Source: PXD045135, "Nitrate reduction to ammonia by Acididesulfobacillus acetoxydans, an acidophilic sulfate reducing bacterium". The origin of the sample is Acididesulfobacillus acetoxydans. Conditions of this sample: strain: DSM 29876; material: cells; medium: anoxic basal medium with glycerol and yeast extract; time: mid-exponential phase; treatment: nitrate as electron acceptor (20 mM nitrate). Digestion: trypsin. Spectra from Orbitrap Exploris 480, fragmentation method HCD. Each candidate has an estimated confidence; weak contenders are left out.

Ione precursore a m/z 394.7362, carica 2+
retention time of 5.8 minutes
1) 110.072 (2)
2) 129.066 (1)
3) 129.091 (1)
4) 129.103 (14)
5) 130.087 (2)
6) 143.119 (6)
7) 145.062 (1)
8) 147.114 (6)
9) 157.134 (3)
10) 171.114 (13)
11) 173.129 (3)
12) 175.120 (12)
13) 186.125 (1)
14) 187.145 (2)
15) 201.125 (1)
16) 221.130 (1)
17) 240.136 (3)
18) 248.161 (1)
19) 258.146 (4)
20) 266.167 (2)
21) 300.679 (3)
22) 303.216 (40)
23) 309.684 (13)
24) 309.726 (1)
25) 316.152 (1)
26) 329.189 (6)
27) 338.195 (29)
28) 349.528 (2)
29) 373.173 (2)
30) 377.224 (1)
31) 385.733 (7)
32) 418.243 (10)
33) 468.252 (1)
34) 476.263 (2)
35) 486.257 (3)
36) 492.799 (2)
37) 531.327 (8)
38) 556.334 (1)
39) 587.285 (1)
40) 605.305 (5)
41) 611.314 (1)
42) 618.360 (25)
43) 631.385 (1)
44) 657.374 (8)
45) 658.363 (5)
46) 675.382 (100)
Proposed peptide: IGSLDKR
Confidence: near certain, 99%
Molecular formula: C33H61N11O11
Monoisotopic mass: 787.4552 Da
Matched intensity: 84%
Bonds covered: 6 of 6
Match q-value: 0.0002
Observed mass: 787.458 Da
What each peak is:
1) 110.072 (2) = none
2) 129.066 (1) = none
3) 129.091 (1) = none
4) 129.103 (14) = none
5) 130.087 (2) = none
6) 143.119 (6) = a2
7) 145.062 (1) = internal GS
8) 147.114 (6) = none
9) 157.134 (3) = none
10) 171.114 (13) = b2
11) 173.129 (3) = internal SL-CO
12) 175.120 (12) = y1
13) 186.125 (1) = none
14) 187.145 (2) = none
15) 201.125 (1) = internal SL
16) 221.130 (1) = none
17) 240.136 (3) = b3-H2O
18) 248.161 (1) = none
19) 258.146 (4) = b3
20) 266.167 (2) = y4++
21) 300.679 (3) = y5-H2O++
22) 303.216 (40) = y2
23) 309.684 (13) = y5++
24) 309.726 (1) = none
25) 316.152 (1) = internal SLD
26) 329.189 (6) = y6-H2O++
27) 338.195 (29) = y6++
28) 349.528 (2) = none
29) 373.173 (2) = internal GSLD
30) 377.224 (1) = none
31) 385.733 (7) = p-H2O++
32) 418.243 (10) = y3
33) 468.252 (1) = b5-H2O
34) 476.263 (2) = none
35) 486.257 (3) = b5
36) 492.799 (2) = none
37) 531.327 (8) = y4
38) 556.334 (1) = none
39) 587.285 (1) = none
40) 605.305 (5) = none
41) 611.314 (1) = none
42) 618.360 (25) = y5
43) 631.385 (1) = none
44) 657.374 (8) = y6-H2O
45) 658.363 (5) = none
46) 675.382 (100) = y6